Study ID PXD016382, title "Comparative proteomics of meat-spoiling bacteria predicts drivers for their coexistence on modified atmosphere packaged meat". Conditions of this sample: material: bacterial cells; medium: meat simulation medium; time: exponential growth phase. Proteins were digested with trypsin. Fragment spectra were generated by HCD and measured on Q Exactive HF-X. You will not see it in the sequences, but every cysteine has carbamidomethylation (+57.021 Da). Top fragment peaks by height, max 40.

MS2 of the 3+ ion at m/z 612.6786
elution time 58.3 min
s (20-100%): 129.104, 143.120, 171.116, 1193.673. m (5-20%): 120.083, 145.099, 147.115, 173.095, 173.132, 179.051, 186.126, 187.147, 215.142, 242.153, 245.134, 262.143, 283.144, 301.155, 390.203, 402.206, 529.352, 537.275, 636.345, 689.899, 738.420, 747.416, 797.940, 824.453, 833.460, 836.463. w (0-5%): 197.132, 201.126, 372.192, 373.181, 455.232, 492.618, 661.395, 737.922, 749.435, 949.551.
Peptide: GIATN[Deamidated]GKPFLSIVFQDK 0.99
Modifications: deamidation on N5
Calculated monoisotopic mass: 1834.9829 Da
Precursor error: +16.9 ppm
Share of listed intensity explained: 85%
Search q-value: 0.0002
Protein match: 3'-5' exoribonuclease YhaM (yhaM, A0A1D2JT56)
Protein positions: 26-42
Precursor neutral mass: 1835.014 Da
Peak assignments:
m/z 147.115: y1
m/z 262.143: y2
m/z 390.203: y3
m/z 537.275: y4
m/z 636.345: y5
m/z 749.435: y6
m/z 836.463: y7
m/z 949.551: y8
m/z 1193.673: y10
m/z 661.395: y11++
m/z 689.899: y12++
m/z 747.416: y13++
m/z 797.940: y14++
m/z 833.460: y15++
m/z 171.116: b2
m/z 242.153: b3
m/z 129.104: y1-H2O
m/z 372.192: y3-H2O
m/z 373.181: y3-NH3
m/z 824.453: y15-H2O++
m/z 143.120: a2
m/z 145.099: int AT-CO
m/z 173.095: int AT
m/z 173.132: int LS-CO
m/z 186.126: int GK
m/z 201.126: int LS
m/z 245.134: int PF
m/z 301.155: int N[Deamidated]GK
m/z 402.206: int TN[Deamidated]GK
m/z 120.083: imm. F